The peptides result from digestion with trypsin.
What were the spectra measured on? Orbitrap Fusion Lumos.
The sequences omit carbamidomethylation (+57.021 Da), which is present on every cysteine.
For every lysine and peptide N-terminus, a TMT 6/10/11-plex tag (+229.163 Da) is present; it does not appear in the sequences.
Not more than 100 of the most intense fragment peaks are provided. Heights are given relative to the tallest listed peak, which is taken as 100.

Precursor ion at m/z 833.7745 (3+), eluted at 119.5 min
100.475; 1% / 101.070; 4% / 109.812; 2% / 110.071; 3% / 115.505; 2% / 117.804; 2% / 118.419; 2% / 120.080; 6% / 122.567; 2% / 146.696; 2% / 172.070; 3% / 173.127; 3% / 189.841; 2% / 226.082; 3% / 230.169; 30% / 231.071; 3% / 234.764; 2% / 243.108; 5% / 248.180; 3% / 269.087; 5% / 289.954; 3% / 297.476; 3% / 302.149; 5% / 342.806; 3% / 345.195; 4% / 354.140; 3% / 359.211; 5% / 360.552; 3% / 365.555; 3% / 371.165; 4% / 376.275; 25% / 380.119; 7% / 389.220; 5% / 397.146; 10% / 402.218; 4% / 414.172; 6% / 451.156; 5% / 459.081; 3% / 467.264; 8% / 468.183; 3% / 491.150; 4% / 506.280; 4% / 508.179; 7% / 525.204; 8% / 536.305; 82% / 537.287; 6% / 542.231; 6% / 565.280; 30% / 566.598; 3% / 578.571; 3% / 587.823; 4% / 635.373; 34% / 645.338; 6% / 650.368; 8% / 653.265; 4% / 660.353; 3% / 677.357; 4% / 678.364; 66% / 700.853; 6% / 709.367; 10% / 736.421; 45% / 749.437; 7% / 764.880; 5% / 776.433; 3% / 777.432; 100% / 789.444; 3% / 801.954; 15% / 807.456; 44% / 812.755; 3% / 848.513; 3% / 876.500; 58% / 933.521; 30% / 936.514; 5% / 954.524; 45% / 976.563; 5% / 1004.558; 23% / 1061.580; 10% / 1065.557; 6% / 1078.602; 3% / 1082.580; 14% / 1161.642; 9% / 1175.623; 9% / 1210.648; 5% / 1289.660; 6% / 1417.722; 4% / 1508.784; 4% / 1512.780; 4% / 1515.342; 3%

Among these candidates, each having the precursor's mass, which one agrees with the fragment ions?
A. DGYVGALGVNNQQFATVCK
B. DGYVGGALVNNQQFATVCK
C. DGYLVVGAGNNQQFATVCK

Candidate C. Matched b and y ions stand at 15 for A, 15 for B and 20 for C.

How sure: near certain, 99%
Interpreted peaks:
y1	376.275
y2	536.305
y3	635.373
y4	736.421
y5	807.456
y6	954.524
y7	1082.580
y8	1210.648
b1	345.195
b2	402.218
b3	565.280
b4	678.364
b5	777.432
b6	876.500
b7	933.521
b8	1004.558
b9	1061.580
b10	1175.623
b11	1289.660
b12	1417.722
y5-H2O	789.444
y6-H2O	936.514
y7-NH3	1065.557
b4-H2O	660.353
a3	537.287
a4	650.368
a5	749.437
a8	976.563
int GN	172.070
int NQ	243.108
int NQQ	371.165
int GNNQ	414.172
Q immonium	101.070
F immonium	120.080
whole tag	230.169